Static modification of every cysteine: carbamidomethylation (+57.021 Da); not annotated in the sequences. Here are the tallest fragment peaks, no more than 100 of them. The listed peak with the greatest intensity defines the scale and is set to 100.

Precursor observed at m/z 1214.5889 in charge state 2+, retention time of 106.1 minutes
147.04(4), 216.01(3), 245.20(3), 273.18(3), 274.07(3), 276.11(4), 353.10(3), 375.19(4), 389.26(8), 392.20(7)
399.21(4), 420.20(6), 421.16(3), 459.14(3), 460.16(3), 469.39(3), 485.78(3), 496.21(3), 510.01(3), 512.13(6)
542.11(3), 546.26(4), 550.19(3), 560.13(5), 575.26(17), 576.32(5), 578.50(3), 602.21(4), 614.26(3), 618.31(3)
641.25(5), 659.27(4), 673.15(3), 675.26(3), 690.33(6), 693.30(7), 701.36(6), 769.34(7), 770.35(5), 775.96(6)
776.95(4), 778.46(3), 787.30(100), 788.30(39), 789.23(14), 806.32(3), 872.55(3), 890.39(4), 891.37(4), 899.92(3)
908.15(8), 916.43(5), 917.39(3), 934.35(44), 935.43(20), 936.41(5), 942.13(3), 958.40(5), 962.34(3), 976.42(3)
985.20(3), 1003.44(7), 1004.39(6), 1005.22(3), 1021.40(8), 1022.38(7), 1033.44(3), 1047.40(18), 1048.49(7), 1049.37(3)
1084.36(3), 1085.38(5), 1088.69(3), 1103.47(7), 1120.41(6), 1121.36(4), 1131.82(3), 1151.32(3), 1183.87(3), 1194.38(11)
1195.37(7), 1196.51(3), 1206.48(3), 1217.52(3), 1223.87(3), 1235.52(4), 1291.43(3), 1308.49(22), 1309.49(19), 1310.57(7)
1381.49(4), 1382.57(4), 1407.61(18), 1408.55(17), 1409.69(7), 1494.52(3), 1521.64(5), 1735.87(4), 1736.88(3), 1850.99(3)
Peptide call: SGAGFGTDTNIVNFLFPDGEIEK
Match confidence: 0.99
Molecular formula: C109H162N26O37
Calculated monoisotopic mass: 2427.1594 Da
Share of listed intensity explained: 67%
Bonds covered: 15 of 22
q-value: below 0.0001
Species: Filifactor alocis
Order not shown by the fragments: S1-A3, G4-F5, T7-D8, T9-I11, G19-E20
Fragment annotation: y1 at 147.04 | y2 at 276.11 | y3 at 389.26 | y5 at 575.26 | y6 at 690.33 | y7 at 787.30 | y8 at 934.35 | y9 at 1047.40 | y10 at 1194.38 | y11 at 1308.49 | y12 at 1407.61 | y15 at 1735.87 | y17^2+ at 976.42 | b3 at 216.01 | b5 at 420.20 | b8 at 693.30 | b11 at 1021.40 | b12 at 1120.41 | b14 at 1381.49 | y6-NH3 at 673.15 | y7-H2O at 769.34 | y8-H2O at 916.43 | y11-NH3 at 1291.43 | b6-H2O at 459.14 | b7-H2O at 560.13 | b8-H2O at 675.26 | b10-H2O at 890.39 | b11-H2O at 1003.44 | b12-NH3 at 1103.47 | b13-NH3 at 1217.52 | a7 at 550.19 | y5 13C at 576.32 | y7 13C at 788.30 | y8 13C at 935.43 | y9 13C at 1048.49 | b12 13C at 1121.36 | y10 13C at 1195.37 | y11 13C at 1309.49 | b14 13C at 1382.57 | y12 13C at 1408.55 | y15 13C at 1736.88

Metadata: Sample: Filifactor alocis. Conditions of this sample: material: cells; medium: fastidious anaerobe agar; time: 3 days; extract: tryptic digest (PreOmics iST). Proteolytic enzyme: trypsin. The instrument was Orbitrap Fusion, and the fragmentation method was HCD. Fragment m/z values are accurate only to about 0.5.